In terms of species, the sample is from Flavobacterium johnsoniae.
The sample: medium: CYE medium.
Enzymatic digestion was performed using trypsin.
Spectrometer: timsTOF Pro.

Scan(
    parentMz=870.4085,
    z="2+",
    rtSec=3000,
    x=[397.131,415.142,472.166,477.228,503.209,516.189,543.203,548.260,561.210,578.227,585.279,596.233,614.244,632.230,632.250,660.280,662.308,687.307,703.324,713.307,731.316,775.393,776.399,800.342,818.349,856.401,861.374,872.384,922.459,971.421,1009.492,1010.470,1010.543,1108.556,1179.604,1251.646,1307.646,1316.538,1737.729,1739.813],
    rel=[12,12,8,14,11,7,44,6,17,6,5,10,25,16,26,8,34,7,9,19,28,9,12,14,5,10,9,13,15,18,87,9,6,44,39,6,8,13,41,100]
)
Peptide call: ESSEGAAVSFINADNTK
Probability correct: 99%
Modifications: none
Monoisotopic mass: 1738.8010 Da
Precursor mass error: +0.8 ppm
Matched intensity: 59%
Backbone bonds with an ion: 9 of 16
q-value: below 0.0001
Source protein: Elongation factor Ts (tsf, A5FJI4)
Protein positions: 56-72
Taxon: Flavobacterium johnsoniae
Observed mass: 1738.802 Da
Order taken from the database: E1-E4, G5-A6, D14-K17
What each peak is:
1009.49  y9
543.20  b6-H2O
1108.56  y10
1179.60  y11
662.31  y6
731.32  b8
632.25  b7
614.24  b7-H2O
713.31  b8-H2O
561.21  b6
922.46  y8
800.34  b9-H2O
477.23  y4
415.14  b4-H2O
703.32  a8
775.39  y7
1307.65  y13
472.17  b5-H2O
548.26  y5
818.35  b9